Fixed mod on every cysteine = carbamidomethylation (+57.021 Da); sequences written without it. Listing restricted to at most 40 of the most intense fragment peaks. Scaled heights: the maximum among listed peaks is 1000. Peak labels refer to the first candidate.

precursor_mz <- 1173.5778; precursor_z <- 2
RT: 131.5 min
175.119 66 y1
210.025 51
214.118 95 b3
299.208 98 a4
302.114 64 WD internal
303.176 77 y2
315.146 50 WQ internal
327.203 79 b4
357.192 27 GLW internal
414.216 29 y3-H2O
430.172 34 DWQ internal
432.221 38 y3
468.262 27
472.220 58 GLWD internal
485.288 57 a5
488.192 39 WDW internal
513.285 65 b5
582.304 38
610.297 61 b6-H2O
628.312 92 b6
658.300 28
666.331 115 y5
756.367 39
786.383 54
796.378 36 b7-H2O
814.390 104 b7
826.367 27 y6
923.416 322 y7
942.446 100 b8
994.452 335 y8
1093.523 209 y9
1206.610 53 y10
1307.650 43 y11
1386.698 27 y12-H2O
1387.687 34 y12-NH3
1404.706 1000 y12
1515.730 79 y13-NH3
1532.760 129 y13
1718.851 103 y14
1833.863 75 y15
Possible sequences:
1. GVGLWDWQPTIVAPCPHEQR: confident
Elemental formula: C106H156N30O29S | Backbone bonds with an ion: 16 of 19 | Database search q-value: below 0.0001 | From protein: Mitochondrial small ribosomal subunit Rsm22 (LtaPh_2403200, A0A640KIN5) | Protein positions: 583-602 | Protein's organism: Leishmania tarentolae | Measured neutral mass: 2345.141 Da | Order taken from the database: G1-G3, P16-H17

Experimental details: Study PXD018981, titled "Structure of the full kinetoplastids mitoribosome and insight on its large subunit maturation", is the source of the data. Organisms in this study: Leishmania tarentolae and Trypanosoma cruzi cruzi. For digestion, trypsin was used. Run on Q Exactive, fragmented with HCD.